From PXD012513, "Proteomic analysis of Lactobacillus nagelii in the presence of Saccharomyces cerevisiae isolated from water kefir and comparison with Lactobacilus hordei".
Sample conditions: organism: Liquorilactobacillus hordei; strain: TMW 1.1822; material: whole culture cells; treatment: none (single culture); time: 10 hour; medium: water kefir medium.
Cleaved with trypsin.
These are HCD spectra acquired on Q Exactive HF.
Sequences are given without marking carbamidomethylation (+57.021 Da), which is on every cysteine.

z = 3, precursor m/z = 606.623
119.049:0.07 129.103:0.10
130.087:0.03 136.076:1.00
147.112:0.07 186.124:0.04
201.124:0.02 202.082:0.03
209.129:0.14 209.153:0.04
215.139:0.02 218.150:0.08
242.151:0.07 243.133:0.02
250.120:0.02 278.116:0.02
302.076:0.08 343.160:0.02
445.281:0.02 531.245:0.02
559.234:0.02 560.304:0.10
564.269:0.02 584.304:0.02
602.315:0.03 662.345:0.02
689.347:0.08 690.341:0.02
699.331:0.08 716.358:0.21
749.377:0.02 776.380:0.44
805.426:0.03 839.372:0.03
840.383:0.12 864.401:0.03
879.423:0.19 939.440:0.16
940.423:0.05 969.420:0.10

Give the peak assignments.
{"y1-H2O": 129.103, "y1-NH3": 130.087, "imm. Y": 136.076, "y1": 147.112, "y2-NH3": 201.124, "int SN": 202.082, "y2": 218.150, "int NY-CO": 250.120, "int NY": 278.116, "int DNL": 343.160, "y4": 445.281, "y5": 560.304, "b6-H2O": 584.304, "b6": 602.315, "y6": 689.347, "b7-NH3": 699.331, "b7": 716.358, "y7": 776.380, "b8": 879.423, "y8": 939.440}

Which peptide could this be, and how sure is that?
- KSLDASNYYSEDNLAK - 99%

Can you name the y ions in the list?
y1, y2, y4, y5, y6, y7 and y8.

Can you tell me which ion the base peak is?
For m/z 136.076, the assignment is imm. Y: the immonium ion of tyrosine.